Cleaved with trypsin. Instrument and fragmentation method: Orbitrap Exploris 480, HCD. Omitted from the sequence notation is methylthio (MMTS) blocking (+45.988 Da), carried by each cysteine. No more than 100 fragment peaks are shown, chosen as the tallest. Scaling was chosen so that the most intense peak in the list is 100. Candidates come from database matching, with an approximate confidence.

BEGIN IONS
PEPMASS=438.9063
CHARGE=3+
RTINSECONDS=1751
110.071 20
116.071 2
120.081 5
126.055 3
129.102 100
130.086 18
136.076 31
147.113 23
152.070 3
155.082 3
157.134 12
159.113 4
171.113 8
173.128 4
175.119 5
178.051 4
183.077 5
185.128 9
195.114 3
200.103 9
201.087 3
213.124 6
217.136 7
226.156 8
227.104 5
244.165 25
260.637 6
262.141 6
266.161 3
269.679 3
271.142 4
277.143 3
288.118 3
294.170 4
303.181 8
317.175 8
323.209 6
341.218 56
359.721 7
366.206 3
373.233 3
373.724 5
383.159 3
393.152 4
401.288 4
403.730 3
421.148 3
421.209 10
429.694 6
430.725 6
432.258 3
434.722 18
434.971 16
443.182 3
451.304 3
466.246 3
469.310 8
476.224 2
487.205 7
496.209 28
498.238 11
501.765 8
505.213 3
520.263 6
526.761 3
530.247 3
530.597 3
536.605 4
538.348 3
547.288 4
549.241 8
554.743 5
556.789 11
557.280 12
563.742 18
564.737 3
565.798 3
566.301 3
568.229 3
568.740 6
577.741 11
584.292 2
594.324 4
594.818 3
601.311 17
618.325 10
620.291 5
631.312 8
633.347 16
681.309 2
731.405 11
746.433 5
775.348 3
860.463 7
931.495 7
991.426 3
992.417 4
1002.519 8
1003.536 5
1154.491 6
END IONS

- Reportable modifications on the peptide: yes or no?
  None to report.

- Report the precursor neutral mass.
  Applying (m/z − 1.00728) × 3 yields 1313.697 Da.

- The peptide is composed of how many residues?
  12 residues in total.

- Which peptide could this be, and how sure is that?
  IAQAAELADREK - confident, 99%

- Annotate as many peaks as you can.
  129.10: y1-H2O, 130.09: y1-NH3, 147.11: y1, 157.13: a2, 185.13: b2, 271.14: AQA internal, 366.21: y6^2, 430.73: y7^2, 432.26: y3, 466.25: y8^2, 501.77: y9^2, 530.25: y4-NH3, 547.29: y4, 556.79: y10-H2O^2, 557.28: y10-NH3^2, 565.80: y10^2, 566.30: b6-H2O, 601.31: y11^2, 618.33: y5, 731.41: y6, 860.46: y7, 931.50: y8, 1002.52: y9

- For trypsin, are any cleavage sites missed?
  Number missed: 1, directly after R10.

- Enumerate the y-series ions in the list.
  y1, y3, y4, y5, y6, y7, y8, y9, y10 and y11.